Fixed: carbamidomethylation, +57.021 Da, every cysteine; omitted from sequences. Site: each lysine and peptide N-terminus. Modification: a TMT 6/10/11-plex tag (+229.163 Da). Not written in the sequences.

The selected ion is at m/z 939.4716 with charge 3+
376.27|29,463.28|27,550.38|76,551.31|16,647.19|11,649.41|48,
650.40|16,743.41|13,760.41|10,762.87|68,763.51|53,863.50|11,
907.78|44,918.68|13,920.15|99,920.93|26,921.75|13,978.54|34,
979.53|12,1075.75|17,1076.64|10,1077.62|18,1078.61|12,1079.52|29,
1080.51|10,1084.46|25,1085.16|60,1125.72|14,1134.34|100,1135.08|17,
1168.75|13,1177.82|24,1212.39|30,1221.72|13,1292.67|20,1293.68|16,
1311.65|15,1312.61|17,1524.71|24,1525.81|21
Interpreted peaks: {"1134.34": "b19++", "920.15": "b15++", "550.38": "y3", "762.87": "b12++", "649.41": "y4", "978.54": "y7", "376.27": "y1", "1079.52": "b8 or y18++", "463.28": "y2", "1084.46": "b18++", "1177.82": "b20++", "1524.71": "b12", "1525.81": "b12 isotope", "1292.67": "y10", "1077.62": "y8", "1135.08": "y19-H2O++", "1075.75": "b18-H2O++", "650.40": "y4 isotope", "551.31": "y3 isotope", "1293.68": "y10 isotope", "1311.65": "b10", "1168.75": "b20-H2O++", "743.41": "b5-NH3", "1078.61": "y8 isotope", "979.53": "y7 isotope", "863.50": "y6", "760.41": "b5"}
Leading candidate: TAQETSTMTMNVSQVDDVVSSK
Match probability: 99%
Chemical formula: C110[13C]8H200N28[15N]2O44S2
Precursor error: -2.0 ppm
Share of listed intensity explained: 72%
Bonds covered: 10 of 21
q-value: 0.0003
Observed mass: 2815.393 Da

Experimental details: The biological source of the sample is Homo sapiens. Enzymatic digestion was performed using trypsin. The instrument was Orbitrap Fusion Lumos, and the fragmentation method was CID. Low-resolution MS/MS; allow 0.5 m/z on fragment masses.